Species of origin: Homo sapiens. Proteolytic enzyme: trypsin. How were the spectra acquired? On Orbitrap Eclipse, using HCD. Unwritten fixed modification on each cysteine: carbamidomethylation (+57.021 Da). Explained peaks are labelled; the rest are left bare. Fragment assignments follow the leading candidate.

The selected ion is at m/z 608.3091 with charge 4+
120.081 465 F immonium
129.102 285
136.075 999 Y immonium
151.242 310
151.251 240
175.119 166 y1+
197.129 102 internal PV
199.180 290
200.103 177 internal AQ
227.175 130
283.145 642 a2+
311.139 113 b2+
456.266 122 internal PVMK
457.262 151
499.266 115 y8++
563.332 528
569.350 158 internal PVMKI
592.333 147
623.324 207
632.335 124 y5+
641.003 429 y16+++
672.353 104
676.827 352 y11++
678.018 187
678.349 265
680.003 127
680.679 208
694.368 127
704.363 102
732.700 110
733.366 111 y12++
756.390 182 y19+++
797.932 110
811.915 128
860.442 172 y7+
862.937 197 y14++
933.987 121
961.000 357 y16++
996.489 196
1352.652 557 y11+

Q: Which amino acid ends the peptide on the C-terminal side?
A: Arginine, i.e. R.

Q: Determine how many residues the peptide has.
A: 20 residues in total.

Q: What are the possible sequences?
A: YFAQPVMKIPEEHDLESQIR - 99%